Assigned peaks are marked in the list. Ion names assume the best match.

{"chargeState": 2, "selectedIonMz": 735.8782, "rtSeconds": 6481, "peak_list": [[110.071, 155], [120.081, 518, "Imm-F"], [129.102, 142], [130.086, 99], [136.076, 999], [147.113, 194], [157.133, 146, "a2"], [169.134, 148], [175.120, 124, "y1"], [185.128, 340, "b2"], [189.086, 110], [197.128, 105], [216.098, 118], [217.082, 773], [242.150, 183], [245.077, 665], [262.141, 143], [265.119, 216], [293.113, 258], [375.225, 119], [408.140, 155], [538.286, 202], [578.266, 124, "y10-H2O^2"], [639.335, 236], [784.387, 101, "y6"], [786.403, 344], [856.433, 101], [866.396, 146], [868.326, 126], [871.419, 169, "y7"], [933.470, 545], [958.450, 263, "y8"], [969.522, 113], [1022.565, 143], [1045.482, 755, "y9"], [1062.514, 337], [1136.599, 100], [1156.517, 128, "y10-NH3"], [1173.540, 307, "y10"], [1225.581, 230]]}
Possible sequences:
- LALQSSSC[Methylthio]LSLFR: 0.99
Modified residues: methylthio (MMTS) blocking on C8; Precursor error: +3.3 ppm; Intensity explained: 29%; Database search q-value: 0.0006; Neutral mass: 1469.742 Da; Residues whose order the peaks leave open: L1-A2, C8-F12

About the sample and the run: Sample species: Rattus norvegicus. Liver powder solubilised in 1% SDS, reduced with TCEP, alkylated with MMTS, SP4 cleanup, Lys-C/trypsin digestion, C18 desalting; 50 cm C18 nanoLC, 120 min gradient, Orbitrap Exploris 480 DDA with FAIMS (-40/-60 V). Sample details: strain: BXH6 recombinant inbred; material: liver; genotype: wild type. Proteolysis was carried out with trypsin. Tandem mass spectra were obtained on Orbitrap Exploris 480 by means of HCD fragmentation.